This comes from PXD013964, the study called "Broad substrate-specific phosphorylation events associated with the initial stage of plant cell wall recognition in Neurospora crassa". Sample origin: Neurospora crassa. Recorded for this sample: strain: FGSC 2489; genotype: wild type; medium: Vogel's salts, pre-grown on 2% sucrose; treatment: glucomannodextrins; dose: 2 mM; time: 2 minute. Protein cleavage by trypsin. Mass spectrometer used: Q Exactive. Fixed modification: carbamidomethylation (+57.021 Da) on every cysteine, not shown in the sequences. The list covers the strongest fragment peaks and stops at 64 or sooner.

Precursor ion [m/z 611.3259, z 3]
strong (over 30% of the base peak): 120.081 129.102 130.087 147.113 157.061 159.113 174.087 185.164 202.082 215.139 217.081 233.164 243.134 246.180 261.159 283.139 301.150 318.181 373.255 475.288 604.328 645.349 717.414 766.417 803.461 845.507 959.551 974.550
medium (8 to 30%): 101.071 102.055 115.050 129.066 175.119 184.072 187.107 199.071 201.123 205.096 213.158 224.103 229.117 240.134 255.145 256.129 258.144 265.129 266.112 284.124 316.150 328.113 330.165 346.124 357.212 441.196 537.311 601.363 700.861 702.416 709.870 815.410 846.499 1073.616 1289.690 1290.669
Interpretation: NSVLESEVEKLETQVK, probability 99%
Modified residues: none
Theoretical neutral mass: 1830.9575 Da
Error: -0.9 ppm
Matched intensity: 47%
Backbone bonds with an ion: 12 of 15
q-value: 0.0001
Species: Neurospora crassa
Residues the ladder does not order: N1-S2, S6-E7, T13-Q14
Peak labels: immonium Q at 101.071 | immonium E at 102.055 | y1-H2O at 129.102 | y1-NH3 at 130.087 | y1 at 147.113 | a2 at 174.087 | b2-H2O at 184.072 | b2 at 202.082 | y2 at 246.180 | b3-H2O at 283.139 | b3-NH3 at 284.124 | b3 at 301.150 | int SEV at 316.150 | int ESE-H2O at 328.113 | int LES at 330.165 | int ESE at 346.124 | y3-NH3 at 357.212 | y4 at 475.288 | y9++ at 537.311 | y5 at 604.328 | y11++ at 645.349 | y12-H2O++ at 700.861 | y12++ at 709.870 | y6 at 717.414 | y13++ at 766.417 | y7 at 845.507 | y8 at 974.550 | y9 at 1073.616 | y11 at 1289.690